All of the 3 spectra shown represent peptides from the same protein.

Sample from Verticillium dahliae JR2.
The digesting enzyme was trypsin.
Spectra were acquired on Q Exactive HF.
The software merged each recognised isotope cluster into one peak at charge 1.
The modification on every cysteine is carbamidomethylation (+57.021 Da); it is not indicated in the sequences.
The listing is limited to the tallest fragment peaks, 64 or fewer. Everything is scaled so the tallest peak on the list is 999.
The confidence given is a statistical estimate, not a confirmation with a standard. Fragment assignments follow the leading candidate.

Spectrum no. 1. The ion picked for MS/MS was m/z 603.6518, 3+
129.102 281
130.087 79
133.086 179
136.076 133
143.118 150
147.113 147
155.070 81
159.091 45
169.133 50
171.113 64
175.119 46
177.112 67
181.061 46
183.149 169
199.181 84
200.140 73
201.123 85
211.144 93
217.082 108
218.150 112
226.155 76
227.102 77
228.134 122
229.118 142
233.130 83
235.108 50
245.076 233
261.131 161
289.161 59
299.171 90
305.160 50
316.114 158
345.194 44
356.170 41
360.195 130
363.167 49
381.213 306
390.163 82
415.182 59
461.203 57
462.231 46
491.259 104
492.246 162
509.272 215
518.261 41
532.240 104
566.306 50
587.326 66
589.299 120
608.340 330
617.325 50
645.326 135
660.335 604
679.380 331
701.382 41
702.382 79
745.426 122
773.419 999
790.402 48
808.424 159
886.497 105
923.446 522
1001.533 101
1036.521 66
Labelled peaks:
mz,ion
129.10,y_1-H2O
130.09,y_1-NH3
136.08,imm(Y)
143.12,internal AV-CO
147.11,y_1
171.11,internal AV
200.14,y_2-H2O
201.12,y_2-NH3
217.08,internal DE-CO
218.15,y_2
226.16,b_2
227.10,internal PE
228.13,internal VQ
229.12,internal ID
235.11,internal YA
245.08,internal DE
299.17,internal AVQ
316.11,internal DEA
363.17,internal QYA
381.21,y_3
390.16,internal PEY
415.18,internal DEAV
461.20,internal PEYA
462.23,y_8²⁺
491.26,y_4-H2O
492.25,y_4-NH3
509.27,y_4
518.26,b_4
532.24,internal PEYAA
566.31,y_10-H2O²⁺
589.30,b_5
608.34,y_5
645.33,internal PEYAAL
660.34,b_6
679.38,y_6
745.43,a_7
773.42,b_7
790.40,y_7-H2O
808.42,y_7
886.50,b_8
923.45,y_8
1001.53,b_9
1036.52,y_9
Assignment: KPEYAALIDEAVQYAK, 0.99

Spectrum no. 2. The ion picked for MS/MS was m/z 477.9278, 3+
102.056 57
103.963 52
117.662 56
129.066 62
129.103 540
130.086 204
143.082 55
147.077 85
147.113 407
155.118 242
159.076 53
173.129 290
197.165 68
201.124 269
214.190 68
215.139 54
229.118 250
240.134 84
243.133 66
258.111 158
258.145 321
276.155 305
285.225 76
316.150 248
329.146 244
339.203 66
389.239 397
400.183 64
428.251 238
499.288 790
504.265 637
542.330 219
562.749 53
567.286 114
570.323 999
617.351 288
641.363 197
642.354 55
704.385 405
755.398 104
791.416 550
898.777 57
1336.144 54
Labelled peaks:
mz,ion
102.06,imm(E)
129.10,y_1-H2O
130.09,y_1-NH3
143.08,internal AA
147.11,y_1
159.08,internal AS
173.13,internal SL-CO
201.12,internal SL
214.19,a_2
215.14,internal LE-CO
229.12,internal LD
243.13,internal LE
258.15,y_2-H2O
276.16,y_2
316.15,internal SLD
329.15,internal DAAA
339.20,b_3-H2O
389.24,y_3
428.25,b_4
499.29,b_5
504.27,y_4
542.33,a_6
570.32,b_6
617.35,y_5
641.36,b_7
704.39,y_6
791.42,y_7
Assignment: KLDAAAASSLDLEK, 0.99

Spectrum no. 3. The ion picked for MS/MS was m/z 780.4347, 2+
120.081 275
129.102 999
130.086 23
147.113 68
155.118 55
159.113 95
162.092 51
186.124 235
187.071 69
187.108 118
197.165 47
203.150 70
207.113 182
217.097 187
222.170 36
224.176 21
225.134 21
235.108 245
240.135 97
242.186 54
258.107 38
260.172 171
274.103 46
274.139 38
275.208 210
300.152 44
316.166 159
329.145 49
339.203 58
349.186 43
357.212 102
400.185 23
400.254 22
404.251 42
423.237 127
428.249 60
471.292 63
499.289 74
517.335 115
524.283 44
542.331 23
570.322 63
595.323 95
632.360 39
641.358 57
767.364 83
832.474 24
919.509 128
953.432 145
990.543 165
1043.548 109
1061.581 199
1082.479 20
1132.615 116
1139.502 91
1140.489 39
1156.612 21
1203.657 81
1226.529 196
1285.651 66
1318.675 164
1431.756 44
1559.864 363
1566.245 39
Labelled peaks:
mz,ion
129.10,y_1-H2O
130.09,y_1-NH3
147.11,y_1
224.18,b_2-H2O
242.19,b_2
258.11,internal DAA
275.21,y_2
329.15,internal DAAA
339.20,b_3-H2O
357.21,b_3
400.25,a_4
404.25,y_3
428.25,b_4
471.29,a_5
499.29,b_5
517.34,y_4
542.33,a_6
570.32,b_6
632.36,y_5
641.36,b_7
832.47,y_7
919.51,y_8
990.54,y_9
1043.55,b_11
1061.58,y_10
1132.62,y_11
1156.61,b_12
1203.66,y_12
1285.65,b_13
1318.68,y_13
1431.76,y_14
1559.86,parent
Assignment: KLDAAAASSLDLEKK, 0.99

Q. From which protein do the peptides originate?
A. Transaldolase (BJF96_g5255, A0A444RSW9).

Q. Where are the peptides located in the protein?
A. KPEYAALIDEAVQYAK (46-61), KLDAAAASSLDLEK (263-276), KLDAAAASSLDLEKK (263-277).

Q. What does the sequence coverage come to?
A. The covered part amounts to 31 of 324 residues (10%).